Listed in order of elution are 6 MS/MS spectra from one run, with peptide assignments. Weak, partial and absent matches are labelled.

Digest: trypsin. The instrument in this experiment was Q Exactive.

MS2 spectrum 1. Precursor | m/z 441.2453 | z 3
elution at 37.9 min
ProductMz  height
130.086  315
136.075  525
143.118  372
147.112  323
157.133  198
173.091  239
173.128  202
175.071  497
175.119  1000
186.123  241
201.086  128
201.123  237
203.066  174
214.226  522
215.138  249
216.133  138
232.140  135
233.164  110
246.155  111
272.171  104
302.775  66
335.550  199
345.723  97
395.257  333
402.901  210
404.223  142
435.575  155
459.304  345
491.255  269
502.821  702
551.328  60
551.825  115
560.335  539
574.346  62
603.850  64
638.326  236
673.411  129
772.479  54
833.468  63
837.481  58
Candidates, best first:
  DSDSKVVIFRR, near certain, 99%
Modified residues: none
Theoretical neutral mass: 1320.7150 Da
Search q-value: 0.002
Peak annotations: 175.119 is y1, 345.723 is y5^2, 395.257 is y6^2, 459.304 is y7^2, 502.821 is y8^2, 335.550 is y8^3, 560.335 is y9^2, 603.850 is y10^2, 402.901 is y10^3, 203.066 is b2, 574.346 is y4-17, 673.411 is y5-17, 772.479 is y6-17, 551.328 is y9-18^2, 551.825 is y9-17^2, 175.071 is a2, 216.133 is int(SK)

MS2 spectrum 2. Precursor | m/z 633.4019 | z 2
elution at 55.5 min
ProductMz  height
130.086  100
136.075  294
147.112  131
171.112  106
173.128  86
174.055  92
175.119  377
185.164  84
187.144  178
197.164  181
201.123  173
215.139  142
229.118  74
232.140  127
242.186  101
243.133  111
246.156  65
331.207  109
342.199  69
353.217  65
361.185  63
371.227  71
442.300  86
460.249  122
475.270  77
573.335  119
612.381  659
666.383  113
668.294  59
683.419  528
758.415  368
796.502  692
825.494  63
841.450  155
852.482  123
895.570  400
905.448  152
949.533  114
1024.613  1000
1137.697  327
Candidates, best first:
  KIEVLAPGVIAR, near certain, 99%
Modified residues: none
Theoretical neutral mass: 1264.7867 Da
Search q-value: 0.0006
Peak annotations: 175.119 is y1, 246.156 is y2, 612.381 is y6, 683.419 is y7, 796.502 is y8, 895.570 is y9, 1024.613 is y10, 1137.697 is y11, 242.186 is b2, 371.227 is b3, 353.217 is b3-18, 201.123 is int(EV-28), 215.139 is int(IE-28), 229.118 is int(EV), 243.133 is int(IE), 342.199 is int(IEV)

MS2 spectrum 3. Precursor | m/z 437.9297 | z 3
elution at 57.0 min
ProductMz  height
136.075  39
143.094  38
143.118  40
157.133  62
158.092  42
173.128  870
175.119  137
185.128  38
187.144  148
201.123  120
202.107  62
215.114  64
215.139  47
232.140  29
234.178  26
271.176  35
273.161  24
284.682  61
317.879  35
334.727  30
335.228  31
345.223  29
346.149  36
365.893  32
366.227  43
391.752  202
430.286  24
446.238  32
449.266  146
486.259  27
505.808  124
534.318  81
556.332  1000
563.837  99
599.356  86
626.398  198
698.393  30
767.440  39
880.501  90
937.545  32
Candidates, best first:
  SITLDRPALLGR, near certain, 99%
Modified residues: none
Theoretical neutral mass: 1310.7670 Da
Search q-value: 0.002
Peak annotations: 175.119 is y1, 232.140 is y2, 345.223 is y3, 626.398 is y6, 391.752 is y7^2, 449.266 is y8^2, 505.808 is y9^2, 556.332 is y10^2, 201.123 is b2, 158.092 is y1-17, 215.114 is y2-17, 880.501 is y8-17, 173.128 is a2, 157.133 is int(AL-28), 185.128 is int(AL), 187.144 is int(IT-28), 215.139 is int(IT)

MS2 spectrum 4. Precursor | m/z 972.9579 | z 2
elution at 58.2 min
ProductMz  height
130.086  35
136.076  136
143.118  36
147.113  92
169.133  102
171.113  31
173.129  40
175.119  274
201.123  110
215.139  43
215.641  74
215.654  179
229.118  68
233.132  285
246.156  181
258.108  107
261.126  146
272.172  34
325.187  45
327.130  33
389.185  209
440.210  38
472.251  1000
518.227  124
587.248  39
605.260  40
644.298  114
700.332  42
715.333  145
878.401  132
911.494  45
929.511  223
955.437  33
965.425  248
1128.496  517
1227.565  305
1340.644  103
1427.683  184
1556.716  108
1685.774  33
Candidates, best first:
  M[Oxidation]IQESLVYSYAGDPEAR, near certain, 99%
Modified residues: oxidation on M1
Theoretical neutral mass: 1943.8935 Da
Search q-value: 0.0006
Peak annotations: 175.119 is y1, 246.156 is y2, 472.251 is y4, 644.298 is y6, 715.333 is y7, 878.401 is y8, 965.425 is y9, 1128.496 is y10, 1227.565 is y11, 1340.644 is y12, 1427.683 is y13, 1556.716 is y14, 261.126 is b2, 389.185 is b3, 518.227 is b4, 605.260 is b5, 325.187 is b3-64, 587.248 is b5-18, 700.332 is b6-18, 233.132 is a2, 173.129 is int(SL-28), 201.123 is int(SL), 258.108 is int(QE), 136.076 is Y immonium

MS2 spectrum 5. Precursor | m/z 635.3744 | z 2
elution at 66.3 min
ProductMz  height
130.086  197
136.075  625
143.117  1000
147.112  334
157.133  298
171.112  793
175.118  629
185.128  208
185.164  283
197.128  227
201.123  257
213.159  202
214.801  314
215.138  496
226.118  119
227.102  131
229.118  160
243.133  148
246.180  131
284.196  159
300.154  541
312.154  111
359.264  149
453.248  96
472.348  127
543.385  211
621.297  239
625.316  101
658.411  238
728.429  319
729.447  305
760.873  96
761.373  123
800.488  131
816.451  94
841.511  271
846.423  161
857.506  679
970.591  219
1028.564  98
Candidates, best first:
  IGEIGAAVLRDR, likely, 65%
Peak annotations: 175.118 is y1, 658.411 is y5, 729.447 is y6, 800.488 is y7, 857.506 is y8, 970.591 is y9, 171.112 is b2, 300.154 is b3, 143.117 is a2

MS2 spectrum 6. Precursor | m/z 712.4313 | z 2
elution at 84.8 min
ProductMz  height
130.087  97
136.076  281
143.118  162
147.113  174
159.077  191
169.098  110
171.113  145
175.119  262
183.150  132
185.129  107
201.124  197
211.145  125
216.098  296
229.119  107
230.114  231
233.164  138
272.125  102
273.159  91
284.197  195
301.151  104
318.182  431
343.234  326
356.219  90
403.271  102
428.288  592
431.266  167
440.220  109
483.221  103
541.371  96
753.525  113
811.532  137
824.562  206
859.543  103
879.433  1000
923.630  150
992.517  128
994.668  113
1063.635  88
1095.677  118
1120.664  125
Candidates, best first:
  TGAAAAVALVIPELK, likely, 65%
Peak annotations: 147.113 is y1, 811.532 is y7, 159.077 is b2, 230.114 is b3, 301.151 is b4, 130.087 is y1-17, 273.159 is a4